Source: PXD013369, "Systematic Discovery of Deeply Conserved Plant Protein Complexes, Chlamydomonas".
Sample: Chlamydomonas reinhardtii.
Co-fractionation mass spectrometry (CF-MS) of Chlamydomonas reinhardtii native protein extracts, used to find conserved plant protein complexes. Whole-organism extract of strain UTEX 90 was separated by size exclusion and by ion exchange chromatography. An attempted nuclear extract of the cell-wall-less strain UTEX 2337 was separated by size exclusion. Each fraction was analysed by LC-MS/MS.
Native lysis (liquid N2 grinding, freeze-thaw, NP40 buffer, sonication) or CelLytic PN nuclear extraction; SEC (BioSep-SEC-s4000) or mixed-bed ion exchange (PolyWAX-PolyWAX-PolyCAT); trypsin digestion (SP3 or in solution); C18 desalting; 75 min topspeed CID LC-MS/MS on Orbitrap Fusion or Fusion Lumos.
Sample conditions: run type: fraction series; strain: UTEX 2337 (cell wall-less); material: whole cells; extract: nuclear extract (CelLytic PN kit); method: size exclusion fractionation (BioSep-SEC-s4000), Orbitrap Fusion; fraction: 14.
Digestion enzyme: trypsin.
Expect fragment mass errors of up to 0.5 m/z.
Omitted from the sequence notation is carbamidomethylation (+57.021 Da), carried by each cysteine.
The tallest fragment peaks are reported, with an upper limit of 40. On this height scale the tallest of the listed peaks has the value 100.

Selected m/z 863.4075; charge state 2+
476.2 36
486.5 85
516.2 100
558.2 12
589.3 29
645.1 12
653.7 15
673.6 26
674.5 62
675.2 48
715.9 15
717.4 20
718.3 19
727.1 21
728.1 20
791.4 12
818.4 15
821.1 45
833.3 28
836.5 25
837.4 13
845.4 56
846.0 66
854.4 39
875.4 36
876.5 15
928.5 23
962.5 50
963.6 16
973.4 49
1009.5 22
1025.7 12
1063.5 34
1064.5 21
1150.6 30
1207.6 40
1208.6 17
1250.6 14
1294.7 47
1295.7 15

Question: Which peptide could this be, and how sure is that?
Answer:
1) SGEGTSGSTSGTQLGMLR, probability 0.99

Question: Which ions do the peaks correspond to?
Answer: y4 476.2, b7-H2O 558.2, y5 589.3, b8-H2O 645.1, y6 717.4, y15++ 727.1, y16++ 791.4, y7 818.4, b10-H2O 833.3, precursor-H2O++ 854.4, y8 875.4, y8 isotope 876.5, y9 962.5, y9 isotope 963.6, b12 1009.5, y10 1063.5, y10 isotope 1064.5, y11 1150.6, y12 1207.6, y12 isotope 1208.6, b14 1250.6, y13 1294.7, y13 isotope 1295.7

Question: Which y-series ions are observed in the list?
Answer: y4, y5, y6, y7, y8, y9, y10, y11, y12, y13, y15 and y16.

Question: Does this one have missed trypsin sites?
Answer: No, none.